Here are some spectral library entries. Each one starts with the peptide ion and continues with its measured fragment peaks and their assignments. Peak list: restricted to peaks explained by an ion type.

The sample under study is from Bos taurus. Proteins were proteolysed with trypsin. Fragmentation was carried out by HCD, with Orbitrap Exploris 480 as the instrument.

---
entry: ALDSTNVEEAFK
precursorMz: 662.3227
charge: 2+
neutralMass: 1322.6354
mz_values: [1139.521,1024.487,937.462,836.414,722.371,623.303,494.261,365.218,300.155,294.181,229.118,219.113,203.066,201.123,189.087,185.128,171.076,157.133,147.113,130.086,129.102,120.081]
intensity_values: [440,197,137,173,118,191,115,113,127,100,101,51,56,82,72,339,63,1000,146,101,194,112]
ann: ["y10","y9","y8","y7","y6","y5","y4","y3","b3","y2","int(LD)","int(AF)","int(DS)","int(LD-CO)","int(ST)","b2","int(ST-H2O)","a2","y1","y1-NH3","y1-H2O","Imm-F"]
Certainty: 99%